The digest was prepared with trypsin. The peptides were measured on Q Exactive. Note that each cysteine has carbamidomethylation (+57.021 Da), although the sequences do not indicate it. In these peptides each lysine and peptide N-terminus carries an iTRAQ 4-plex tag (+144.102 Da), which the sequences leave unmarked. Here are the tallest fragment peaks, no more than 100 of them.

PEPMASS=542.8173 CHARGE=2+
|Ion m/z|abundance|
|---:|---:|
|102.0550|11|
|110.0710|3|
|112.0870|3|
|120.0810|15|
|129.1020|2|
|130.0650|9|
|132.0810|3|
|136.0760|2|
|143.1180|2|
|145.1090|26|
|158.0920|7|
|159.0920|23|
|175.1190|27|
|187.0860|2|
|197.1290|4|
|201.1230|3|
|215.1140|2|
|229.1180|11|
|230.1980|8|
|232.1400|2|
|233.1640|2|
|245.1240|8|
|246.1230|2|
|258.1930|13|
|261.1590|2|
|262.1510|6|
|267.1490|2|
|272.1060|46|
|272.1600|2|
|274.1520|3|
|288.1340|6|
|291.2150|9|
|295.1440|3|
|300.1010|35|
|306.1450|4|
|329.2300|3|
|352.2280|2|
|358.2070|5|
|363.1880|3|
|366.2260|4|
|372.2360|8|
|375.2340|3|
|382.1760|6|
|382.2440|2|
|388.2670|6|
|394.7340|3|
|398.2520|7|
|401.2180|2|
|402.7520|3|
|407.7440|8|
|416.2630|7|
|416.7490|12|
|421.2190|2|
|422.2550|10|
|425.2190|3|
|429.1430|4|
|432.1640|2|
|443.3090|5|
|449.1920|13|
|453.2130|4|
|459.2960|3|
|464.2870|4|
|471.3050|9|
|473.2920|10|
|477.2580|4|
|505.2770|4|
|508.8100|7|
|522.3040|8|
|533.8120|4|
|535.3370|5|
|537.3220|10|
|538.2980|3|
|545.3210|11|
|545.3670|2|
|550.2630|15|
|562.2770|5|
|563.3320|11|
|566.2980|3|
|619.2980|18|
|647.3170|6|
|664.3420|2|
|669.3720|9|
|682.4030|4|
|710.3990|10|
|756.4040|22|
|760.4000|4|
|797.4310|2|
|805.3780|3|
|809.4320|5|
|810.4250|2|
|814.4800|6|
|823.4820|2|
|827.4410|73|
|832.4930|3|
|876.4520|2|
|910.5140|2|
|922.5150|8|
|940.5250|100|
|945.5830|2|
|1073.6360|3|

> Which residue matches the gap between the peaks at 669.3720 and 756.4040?
Measured gap 87.0320 versus residue mass 87.0320: a match to serine (S).

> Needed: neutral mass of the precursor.
With 1.00728 as the proton mass, (m/z − 1.00728) × 2 = 1083.620 Da.

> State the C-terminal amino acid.
Arginine, written R.

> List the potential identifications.
LASFFLSR (almost certain, 99%)

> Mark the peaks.
y7 827.4410 | y1 175.1190 | tag ion 145.1090 | y6 756.4040 | immonium F 120.0810 | b1 258.1930 | b4 563.3320 | b4-H2O 545.3210 | b5 710.3990 | y5 669.3720 | y2-NH3 245.1240 | a1 230.1980 | y4 522.3040 | y1-NH3 158.0920 | b3-H2O 398.2520 | b3 416.2630 | internal ASF-H2O 288.1340 | y2 262.1510 | a3 388.2670 | internal SFF 382.1760 | y3-NH3 358.2070 | y7-H2O 809.4320 | a4 535.3370 | a5 682.4030 | internal ASFF 453.2130 | y4-NH3 505.2770 | parent-H2O^2 533.8120 | internal ASF 306.1450 | immonium R-NH3 112.0870 | y3 375.2340 | b2 329.2300 | b6 823.4820 | b7 910.5140

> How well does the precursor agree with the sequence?
+0.2 ppm, based on a calculated m/z of 542.8172.

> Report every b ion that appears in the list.
b1, b2, b3, b4, b5, b6 and b7.

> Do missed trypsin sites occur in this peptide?
Zero missed sites.